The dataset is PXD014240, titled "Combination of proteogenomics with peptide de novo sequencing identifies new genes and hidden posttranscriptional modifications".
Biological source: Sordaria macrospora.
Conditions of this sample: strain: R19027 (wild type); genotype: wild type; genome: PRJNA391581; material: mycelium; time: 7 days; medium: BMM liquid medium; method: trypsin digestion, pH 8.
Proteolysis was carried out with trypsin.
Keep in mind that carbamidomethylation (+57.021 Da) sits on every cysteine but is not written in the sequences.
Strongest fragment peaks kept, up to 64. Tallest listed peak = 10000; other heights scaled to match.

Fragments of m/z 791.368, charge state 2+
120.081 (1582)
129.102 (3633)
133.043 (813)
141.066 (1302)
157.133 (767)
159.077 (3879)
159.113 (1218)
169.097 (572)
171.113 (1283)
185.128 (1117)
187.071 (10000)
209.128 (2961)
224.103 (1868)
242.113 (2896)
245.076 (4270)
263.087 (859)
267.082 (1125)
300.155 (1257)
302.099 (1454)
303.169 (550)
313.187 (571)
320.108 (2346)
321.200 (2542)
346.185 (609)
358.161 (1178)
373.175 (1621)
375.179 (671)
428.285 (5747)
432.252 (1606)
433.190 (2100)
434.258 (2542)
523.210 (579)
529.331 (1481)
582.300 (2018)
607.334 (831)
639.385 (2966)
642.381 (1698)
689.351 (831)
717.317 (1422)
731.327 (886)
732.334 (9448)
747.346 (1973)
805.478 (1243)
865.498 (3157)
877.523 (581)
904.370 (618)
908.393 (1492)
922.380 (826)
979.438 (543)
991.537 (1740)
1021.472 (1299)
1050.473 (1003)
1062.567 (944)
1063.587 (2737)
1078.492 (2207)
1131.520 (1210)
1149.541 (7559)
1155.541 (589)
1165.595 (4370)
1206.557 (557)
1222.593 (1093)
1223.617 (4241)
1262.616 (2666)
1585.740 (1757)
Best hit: VKSESFDDLGAIGED [strong]
Mods: none; Intensity explained: 24%; Bond coverage: 7 of 14; Protein match: Peptidase M20 dimerisation domain-containing protein (SMACR_08404, A0A8S8ZI54); Taxon: Sordaria macrospora; Precursor neutral mass: 1580.721 Da
Ions assigned: {"1149.541": "b11", "245.076": "y2-H2O", "1262.616": "b12", "320.108": "y3", "1078.492": "b10", "433.190": "y4", "120.081": "imm(F)", "908.393": "b8", "302.099": "y3-H2O", "1021.472": "b9", "300.155": "int(IGE)", "1131.520": "b11-H2O", "263.087": "y2", "904.370": "y9"}